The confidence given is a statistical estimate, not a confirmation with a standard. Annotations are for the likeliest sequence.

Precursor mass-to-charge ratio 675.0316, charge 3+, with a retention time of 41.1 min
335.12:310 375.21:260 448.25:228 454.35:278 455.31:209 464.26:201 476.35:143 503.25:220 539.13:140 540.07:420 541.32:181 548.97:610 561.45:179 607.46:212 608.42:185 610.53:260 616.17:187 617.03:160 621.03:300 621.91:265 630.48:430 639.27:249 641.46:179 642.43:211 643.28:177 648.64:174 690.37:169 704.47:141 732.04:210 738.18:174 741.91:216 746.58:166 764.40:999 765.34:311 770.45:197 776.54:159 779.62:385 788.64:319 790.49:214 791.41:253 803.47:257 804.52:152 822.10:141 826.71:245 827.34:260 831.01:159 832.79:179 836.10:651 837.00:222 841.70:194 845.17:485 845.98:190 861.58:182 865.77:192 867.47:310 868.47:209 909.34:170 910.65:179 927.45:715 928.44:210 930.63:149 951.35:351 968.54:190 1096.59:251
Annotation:
335.12  y3
448.25  y4
764.40  y7
927.45  y8
464.26  y8++
741.91  y12++
454.35  b4
541.32  b5
704.47  b6
867.47  b7
968.54  b8
1096.59  b9
548.97  b9++
630.48  b10++
788.64  b13++
845.17  b14++
779.62  b13-H2O++
836.10  b14-H2O++
765.34  y7 M+1
868.47  b7 M+1
928.44  y8 M+1
Candidate peptides:
- KVLLSYYTQYSQTISTK (confidence 99%)
Formula: C93H147N21O29
Calculated mass: 2022.0674 Da
Intensity explained: 46%
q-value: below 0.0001
Source protein: Matrix-remodeling-associated protein 5 (MXRA5, Q9NR99)
Residues: 450-466
Measured neutral mass: 2022.073 Da

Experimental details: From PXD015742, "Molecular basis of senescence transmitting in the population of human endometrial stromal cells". The sample is from Homo sapiens. For digestion, trypsin was used. The instrument was LTQ Orbitrap Velos. Fragment m/z values are accurate only to about 0.5.